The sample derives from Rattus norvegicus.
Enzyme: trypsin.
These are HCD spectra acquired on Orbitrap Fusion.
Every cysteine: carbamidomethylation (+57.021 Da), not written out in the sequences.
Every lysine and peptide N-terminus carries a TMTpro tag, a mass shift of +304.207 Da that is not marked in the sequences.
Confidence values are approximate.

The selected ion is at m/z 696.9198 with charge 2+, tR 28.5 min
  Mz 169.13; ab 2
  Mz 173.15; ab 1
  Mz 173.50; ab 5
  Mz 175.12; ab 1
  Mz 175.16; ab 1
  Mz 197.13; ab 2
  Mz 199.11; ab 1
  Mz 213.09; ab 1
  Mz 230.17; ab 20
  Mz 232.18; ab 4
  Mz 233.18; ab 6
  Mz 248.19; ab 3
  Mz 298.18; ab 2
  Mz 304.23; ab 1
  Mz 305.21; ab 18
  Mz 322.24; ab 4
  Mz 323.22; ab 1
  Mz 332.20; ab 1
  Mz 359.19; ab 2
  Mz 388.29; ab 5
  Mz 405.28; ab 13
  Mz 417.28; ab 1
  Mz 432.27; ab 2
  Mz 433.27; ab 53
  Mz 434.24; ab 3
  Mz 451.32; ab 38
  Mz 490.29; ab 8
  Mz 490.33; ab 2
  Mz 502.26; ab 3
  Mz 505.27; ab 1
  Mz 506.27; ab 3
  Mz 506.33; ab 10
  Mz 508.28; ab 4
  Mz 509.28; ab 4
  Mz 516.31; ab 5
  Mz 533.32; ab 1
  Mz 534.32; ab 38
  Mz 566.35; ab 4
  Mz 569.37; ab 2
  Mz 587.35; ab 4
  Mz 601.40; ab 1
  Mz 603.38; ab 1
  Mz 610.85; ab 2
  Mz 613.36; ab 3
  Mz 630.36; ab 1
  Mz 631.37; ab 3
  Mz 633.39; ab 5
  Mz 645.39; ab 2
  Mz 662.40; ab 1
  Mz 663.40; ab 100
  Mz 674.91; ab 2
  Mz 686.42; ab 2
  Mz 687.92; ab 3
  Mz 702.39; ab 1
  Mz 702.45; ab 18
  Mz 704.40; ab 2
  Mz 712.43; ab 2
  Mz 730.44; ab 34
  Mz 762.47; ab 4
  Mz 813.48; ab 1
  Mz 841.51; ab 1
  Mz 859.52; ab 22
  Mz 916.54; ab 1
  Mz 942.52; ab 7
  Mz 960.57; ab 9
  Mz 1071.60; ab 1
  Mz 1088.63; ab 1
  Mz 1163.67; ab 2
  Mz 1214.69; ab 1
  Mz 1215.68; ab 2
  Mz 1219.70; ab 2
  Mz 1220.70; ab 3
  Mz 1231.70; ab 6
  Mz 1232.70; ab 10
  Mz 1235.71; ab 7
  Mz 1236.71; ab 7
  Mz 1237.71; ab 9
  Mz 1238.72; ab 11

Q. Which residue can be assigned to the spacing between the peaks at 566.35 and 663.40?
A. Gap 97.05: proline (P), residue mass 97.05.

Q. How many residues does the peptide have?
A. Residue count: 7.

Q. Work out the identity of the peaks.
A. int. PV-CO (169.13) | int. PV (197.13) | int. TP (199.11) | int. PD (213.09) | int. TPV (298.18) | tag ion (305.21) | a1 (405.28) | b1 (433.27) | y1 (451.32) | a2 (506.33) | b2-H2O (516.31) | b2 (534.32) | y2 (566.35) | a3 (603.38) | b3-H2O (613.36) | b3 (631.37) | y3-H2O (645.39) | y3 (663.40) | precursor-H2O(2+) (687.92) | a4 (702.45) | b4-H2O (712.43) | b4 (730.44) | y4 (762.47) | y5-H2O (841.51) | y5 (859.52) | b6 (942.52) | y6 (960.57)

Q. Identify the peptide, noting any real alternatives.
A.
#1 QTPVPDK - secure

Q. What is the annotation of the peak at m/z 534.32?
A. The peak at m/z 534.32 comes from b2, that is, the first 2 residues (QT), charge 1+.